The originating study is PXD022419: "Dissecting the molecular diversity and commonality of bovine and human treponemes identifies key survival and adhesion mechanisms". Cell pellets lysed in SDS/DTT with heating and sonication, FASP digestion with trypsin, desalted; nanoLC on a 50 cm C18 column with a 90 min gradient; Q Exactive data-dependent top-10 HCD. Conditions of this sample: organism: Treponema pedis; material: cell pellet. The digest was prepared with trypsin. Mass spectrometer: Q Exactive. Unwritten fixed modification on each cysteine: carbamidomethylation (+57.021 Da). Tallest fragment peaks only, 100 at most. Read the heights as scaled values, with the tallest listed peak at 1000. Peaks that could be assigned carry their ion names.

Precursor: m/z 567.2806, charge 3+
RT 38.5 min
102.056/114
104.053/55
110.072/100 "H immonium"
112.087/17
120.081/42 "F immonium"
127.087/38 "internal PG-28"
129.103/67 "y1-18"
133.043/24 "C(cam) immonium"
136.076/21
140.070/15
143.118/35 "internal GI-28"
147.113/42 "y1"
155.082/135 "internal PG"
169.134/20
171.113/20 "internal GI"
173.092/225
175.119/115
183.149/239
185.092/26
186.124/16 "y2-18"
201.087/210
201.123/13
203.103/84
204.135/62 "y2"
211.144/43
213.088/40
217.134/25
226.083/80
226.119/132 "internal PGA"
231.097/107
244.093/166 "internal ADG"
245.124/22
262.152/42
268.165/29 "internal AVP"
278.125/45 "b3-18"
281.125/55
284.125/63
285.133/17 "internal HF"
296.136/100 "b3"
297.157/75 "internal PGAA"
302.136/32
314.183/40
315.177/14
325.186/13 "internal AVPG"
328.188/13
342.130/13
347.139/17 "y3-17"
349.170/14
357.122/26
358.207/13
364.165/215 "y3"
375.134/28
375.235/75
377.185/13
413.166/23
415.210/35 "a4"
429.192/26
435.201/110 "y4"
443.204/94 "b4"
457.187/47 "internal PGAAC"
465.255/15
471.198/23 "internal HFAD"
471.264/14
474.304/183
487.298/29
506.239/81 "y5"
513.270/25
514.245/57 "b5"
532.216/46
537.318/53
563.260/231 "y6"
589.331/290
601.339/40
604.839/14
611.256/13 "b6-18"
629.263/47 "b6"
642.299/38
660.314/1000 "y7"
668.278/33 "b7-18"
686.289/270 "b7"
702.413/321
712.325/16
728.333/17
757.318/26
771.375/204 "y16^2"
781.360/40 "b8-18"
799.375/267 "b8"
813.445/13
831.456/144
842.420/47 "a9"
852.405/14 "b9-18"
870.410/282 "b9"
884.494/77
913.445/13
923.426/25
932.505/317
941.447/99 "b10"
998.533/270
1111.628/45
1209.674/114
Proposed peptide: ASHFADGIAAVPGAACGK [confident]
Modified residues: only the fixed ones
Chemical formula: C73H114N22O23S
Theoretical neutral mass: 1698.8148 Da
Mass error: +3.0 ppm
Backbone bonds with an ion: 16 of 17
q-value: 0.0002
Likely also present: AETEIDVLSR (2+), giving 175.119 (y1) | 201.087 (b2) | 262.152 (y2) | 302.136 (b3) | 375.235 (y3) | 474.304 (y4) | 589.331 (y5) | 702.413 (y6) | 831.456 (y7) | 932.505 (y8)